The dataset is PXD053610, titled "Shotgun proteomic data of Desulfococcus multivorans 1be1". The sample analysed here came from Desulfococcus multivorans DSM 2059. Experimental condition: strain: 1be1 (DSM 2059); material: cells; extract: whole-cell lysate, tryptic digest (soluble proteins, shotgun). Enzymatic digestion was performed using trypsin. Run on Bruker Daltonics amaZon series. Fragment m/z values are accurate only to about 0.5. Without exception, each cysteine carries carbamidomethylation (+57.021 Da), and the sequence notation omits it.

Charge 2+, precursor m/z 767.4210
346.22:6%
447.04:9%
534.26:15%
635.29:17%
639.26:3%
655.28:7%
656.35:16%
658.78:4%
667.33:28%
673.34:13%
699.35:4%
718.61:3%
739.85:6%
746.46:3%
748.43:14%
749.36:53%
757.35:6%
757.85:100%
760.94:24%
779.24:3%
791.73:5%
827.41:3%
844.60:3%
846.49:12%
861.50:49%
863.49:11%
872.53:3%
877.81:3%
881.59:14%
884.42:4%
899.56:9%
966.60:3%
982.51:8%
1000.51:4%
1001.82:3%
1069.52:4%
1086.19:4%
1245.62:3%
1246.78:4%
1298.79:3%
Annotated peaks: y4 (346.22), y6 (534.26), y7 (635.29), y8 (748.43), y9 (861.50), y13++ (667.33), b6 (673.34), b8 (899.56), b9 (1000.51), b12 (1245.62), y9-NH3 (844.60), b6-H2O (655.28), b6-NH3 (656.35), b8-H2O (881.59), b9-H2O (982.51), b10-H2O (1069.52), b13-H2O (1298.79)
Plausible peptides:
1. SIMNNIILTSTGAAK | high, 99%
Calculated monoisotopic mass: 1532.8232 Da; Error: +2.7 ppm; Explained intensity: 44%; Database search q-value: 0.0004; Organism: Desulfococcus multivorans; Precursor neutral mass: 1532.827 Da; Residues the ladder does not order: S1-I2, M3-I6, S10-T11, A13-K15